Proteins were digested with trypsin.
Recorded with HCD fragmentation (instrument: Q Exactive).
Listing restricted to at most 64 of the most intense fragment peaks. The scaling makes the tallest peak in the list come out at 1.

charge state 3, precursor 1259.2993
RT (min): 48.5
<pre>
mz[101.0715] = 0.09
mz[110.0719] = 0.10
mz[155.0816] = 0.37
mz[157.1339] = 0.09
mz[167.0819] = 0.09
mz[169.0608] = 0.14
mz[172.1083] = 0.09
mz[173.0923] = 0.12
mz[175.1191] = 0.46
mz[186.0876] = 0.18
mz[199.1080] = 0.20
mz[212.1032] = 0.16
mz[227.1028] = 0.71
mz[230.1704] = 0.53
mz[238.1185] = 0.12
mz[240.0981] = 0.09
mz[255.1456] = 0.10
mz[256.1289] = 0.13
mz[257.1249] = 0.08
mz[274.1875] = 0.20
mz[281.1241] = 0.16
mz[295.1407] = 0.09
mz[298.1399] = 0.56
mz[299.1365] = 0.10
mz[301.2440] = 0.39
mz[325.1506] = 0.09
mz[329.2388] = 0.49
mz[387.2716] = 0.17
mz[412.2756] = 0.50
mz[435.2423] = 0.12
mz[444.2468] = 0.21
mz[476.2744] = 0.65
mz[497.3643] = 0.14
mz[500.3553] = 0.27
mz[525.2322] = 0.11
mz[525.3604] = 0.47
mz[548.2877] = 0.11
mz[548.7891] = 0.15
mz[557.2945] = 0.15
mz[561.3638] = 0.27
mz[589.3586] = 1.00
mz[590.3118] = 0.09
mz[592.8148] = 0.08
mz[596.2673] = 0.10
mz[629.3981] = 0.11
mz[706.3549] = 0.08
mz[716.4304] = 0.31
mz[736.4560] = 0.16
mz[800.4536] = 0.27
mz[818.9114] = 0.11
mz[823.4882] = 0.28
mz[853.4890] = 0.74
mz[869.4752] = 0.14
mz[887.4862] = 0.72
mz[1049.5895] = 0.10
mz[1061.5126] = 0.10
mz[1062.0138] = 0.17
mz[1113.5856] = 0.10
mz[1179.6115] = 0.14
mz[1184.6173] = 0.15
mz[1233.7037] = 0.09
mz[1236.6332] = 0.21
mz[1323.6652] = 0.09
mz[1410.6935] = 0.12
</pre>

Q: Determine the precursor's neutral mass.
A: Taking the proton mass 1.00728 off the m/z and then multiplying by 3 gives 3774.876 Da.

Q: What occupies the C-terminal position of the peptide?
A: That is arginine (R).

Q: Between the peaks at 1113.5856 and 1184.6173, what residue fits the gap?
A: The gap comes to 71.0317. The residue that fits is alanine (A), residue mass 71.0371.

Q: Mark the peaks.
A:
175.1191  y1 +R
274.1875  y2 +V
387.2716  y3 +I
500.3553  y4 +L
629.3981  y5 +E
716.4304  y6 +S
853.4890  y7 +H
1179.6115  y11
590.3118  y11²⁺
1236.6332  y12 +G
1323.6652  y13 +S
1410.6935  y14 +S
1061.5126  y23²⁺
329.2388  b1 +(tmt)-V
476.2744  b2 +M(ox)
589.3586  b3 +L
800.4536  b5 +PN
887.4862  b6 +S
1113.5856  b8 +PE
1184.6173  b9 +A
412.2756  b2-CH4SO
525.3604  b3-CH4SO
736.4560  b5-CH4SO
823.4882  b6-CH4SO
869.4752  b6-H2O
1049.5895  b8-CH4SO
1233.7037  b10-CH4SO
301.2440  a1
561.3638  a3
155.0816  int PG
173.0923  int AT
186.0876  int GQ
199.1080  int TP
212.1032  int PN
227.1028  int PE
238.1185  int TPG-H2O
256.1289  int TPG
257.1249  int GQA
281.1241  int PNS-H2O
298.1399  int PEA
299.1365  int PNS
525.2322  int PNSPE
596.2673  int PNSPEA
101.0715  imm. Q
110.0719  imm. H
230.1704  whole tag
1062.0138  y23²⁺ M+1

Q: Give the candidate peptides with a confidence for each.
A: (tmt)-VM(ox)LPNSPEALGQATPGTSSGPGASSGPGGDHSELIVR
Probability correct: 99%
Other candidates: none

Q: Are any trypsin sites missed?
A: Zero missed sites.

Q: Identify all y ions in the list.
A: y1, y2, y3, y4, y5, y6, y7, y11, y12, y13, y14 and y23.

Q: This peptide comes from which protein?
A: Elongation factor 1-delta (Eef1d, Q91VK2), residues 42 to 78.

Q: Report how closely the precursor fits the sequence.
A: Theoretical m/z 1259.2968; mass error +2.0 ppm.